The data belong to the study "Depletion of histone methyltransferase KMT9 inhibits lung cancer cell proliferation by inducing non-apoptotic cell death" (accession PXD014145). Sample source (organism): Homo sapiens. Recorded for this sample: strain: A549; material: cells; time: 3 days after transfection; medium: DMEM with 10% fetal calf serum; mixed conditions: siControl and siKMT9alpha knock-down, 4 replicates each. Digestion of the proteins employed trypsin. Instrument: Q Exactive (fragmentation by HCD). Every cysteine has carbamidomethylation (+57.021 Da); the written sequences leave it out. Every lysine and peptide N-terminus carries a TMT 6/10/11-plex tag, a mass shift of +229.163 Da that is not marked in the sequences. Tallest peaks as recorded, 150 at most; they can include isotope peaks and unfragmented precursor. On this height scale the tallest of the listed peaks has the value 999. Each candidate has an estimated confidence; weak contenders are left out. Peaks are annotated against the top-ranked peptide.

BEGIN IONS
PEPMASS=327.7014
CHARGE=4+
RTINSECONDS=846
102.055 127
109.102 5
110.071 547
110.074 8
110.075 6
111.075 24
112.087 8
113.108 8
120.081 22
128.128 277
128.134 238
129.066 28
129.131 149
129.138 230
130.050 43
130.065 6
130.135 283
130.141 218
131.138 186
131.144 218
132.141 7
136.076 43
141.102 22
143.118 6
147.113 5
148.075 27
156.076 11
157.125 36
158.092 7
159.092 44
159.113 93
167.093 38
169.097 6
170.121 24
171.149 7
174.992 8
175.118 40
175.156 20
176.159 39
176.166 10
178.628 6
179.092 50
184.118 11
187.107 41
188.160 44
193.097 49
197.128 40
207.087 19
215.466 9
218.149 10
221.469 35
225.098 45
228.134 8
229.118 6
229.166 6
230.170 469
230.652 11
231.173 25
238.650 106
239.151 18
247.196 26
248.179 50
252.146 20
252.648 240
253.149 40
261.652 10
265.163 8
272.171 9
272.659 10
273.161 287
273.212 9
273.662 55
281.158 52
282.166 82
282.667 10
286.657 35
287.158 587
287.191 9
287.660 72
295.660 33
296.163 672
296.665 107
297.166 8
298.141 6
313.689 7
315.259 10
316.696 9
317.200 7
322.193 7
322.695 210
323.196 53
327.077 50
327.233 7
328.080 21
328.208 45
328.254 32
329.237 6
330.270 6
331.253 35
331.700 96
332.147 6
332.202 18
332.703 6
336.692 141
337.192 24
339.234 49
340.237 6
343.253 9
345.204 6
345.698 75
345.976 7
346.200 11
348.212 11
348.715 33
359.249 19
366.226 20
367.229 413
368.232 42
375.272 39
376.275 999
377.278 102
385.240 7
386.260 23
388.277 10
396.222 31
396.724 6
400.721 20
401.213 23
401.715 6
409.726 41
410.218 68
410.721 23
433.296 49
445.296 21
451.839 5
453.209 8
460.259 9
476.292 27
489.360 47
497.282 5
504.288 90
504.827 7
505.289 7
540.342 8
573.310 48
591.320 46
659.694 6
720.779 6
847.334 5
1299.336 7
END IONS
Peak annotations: 102.055 is imm E, 110.071 is imm H, 111.075 is imm H isotope, 128.128 is reporter ion, 128.134 is reporter ion, 129.131 is reporter ion, 129.138 is reporter ion, 130.135 is reporter ion, 130.141 is reporter ion, 131.138 is reporter ion, 131.144 is reporter ion, 132.141 is reporter ion isotope, 159.113 is internal SV-CO, 169.097 is internal SV-H2O, 184.118 is b1++, 187.107 is internal SV, 207.087 is internal HS-H2O, 225.098 is internal HS, 229.118 is internal VE, 230.170 is whole tag, 231.173 is whole tag isotope, 252.648 is b2++, 253.149 is b2++ isotope, 287.158 is b3-H2O++, 287.660 is b3-H2O++ isotope, 296.163 is b3++, 296.665 is b3++ isotope, 297.166 is b3++ 2nd isotope, 336.692 is b4-H2O++, 337.192 is b4-H2O++ isotope, 339.234 is a1+, 340.237 is a1+ isotope, 345.698 is b4++, 346.200 is b4++ isotope, 359.249 is y1-NH3+, 367.229 is b1+, 368.232 is b1+ isotope, 376.275 is y1+, 377.278 is y1+ isotope, 401.213 is b5-H2O++, 401.715 is b5-H2O++ isotope, 410.218 is b5++, 410.721 is b5++ isotope, 453.209 is internal HSVE, 476.292 is a2+, 489.360 is y2+, 504.288 is b2+, 505.289 is b2+ isotope, 573.310 is b3-H2O+, 591.320 is b3+
Possible peptides:
1. HHSVEIK [very strong]
Mods: only the fixed ones | Matched intensity: 73% | Bond coverage: 6 of 6 | From protein: Scaffold attachment factor B2 (SAFB2, Q14151) | Species: Homo sapiens | Neutral mass: 1306.776 Da | Order not shown by the fragments: none